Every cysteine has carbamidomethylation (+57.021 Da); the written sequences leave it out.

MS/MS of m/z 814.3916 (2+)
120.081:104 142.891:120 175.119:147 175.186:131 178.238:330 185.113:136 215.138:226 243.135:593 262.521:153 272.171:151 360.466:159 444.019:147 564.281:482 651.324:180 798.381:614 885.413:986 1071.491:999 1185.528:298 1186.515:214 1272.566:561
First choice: LELSNWSFSPYER - 99%
Monoisotopic mass: 1626.7678 Da | Explained intensity: 74% | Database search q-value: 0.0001 | Organism: Trichoplusia ni | Residues the ladder does not order: L1-E2, F8-S9, P10-E12
Interpreted peaks:
| m/z | ion |
|---|---|
| 120.081 | imm. F |
| 175.119 | y1 |
| 215.138 | a2 |
| 243.135 | b2 |
| 564.281 | y4 |
| 798.381 | y6 |
| 885.413 | y7 |
| 1071.491 | y8 |
| 1185.528 | y9 |
| 1272.566 | y10 |

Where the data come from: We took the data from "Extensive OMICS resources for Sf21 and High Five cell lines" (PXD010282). Organisms in this study: Spodoptera frugiperda and Trichoplusia ni. Recorded for this sample: strain: High Five; material: cells; extract: tryptic peptides, high pH reversed-phase prefractionated; method: MaxQuant Andromeda peak list, HCD FTMS. Protein cleavage by trypsin. These are deconvoluted peaks, so an ion of higher charge, the precursor included, can appear at its 1+ m/z.